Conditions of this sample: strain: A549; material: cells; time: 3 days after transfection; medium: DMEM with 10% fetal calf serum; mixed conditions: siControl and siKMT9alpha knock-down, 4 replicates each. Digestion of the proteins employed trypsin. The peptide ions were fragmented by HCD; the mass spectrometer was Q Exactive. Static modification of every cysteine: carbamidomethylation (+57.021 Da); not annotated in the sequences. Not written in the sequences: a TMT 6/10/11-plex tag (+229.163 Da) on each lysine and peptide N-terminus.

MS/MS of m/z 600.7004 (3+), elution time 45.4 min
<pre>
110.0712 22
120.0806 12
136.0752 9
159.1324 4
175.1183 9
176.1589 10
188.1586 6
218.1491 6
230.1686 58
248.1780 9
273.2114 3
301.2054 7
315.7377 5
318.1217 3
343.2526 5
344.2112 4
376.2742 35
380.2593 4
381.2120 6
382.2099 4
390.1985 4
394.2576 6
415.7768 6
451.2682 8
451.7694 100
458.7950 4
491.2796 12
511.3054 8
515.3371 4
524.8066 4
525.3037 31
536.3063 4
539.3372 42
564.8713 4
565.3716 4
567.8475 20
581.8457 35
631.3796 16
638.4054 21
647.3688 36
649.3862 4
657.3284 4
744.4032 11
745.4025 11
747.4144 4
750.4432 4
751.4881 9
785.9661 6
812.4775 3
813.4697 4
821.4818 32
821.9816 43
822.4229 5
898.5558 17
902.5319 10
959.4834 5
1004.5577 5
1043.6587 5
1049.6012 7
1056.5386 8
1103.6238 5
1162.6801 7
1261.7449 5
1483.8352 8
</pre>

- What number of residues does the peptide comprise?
  Peptide length = 9 residues.

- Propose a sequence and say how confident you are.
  {"AKEDFLVYK": "99%"}

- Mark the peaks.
  b4(2+) (451.7694), whole tag (230.1686), y2 (539.3372), b6(2+) (581.8457), y1 (376.2742), b5(2+) (525.3037), y3 (638.4054), y5 (898.5558), b7(2+) (631.3796), immonium F (120.0806), b4 (902.5319), y4 (751.4881), immonium Y (136.0752), b5 (1049.6012), b6 (1162.6801), b1 (301.2054), b3(2+) (394.2576), b7 (1261.7449), y8(2+) (750.4432), a1 (273.2114)

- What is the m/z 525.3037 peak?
  That peak, m/z 525.3037, is b5(2+): the first 5 residues (AKEDF), charge 2+.

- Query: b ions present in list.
  b1, b3, b4, b5, b6 and b7.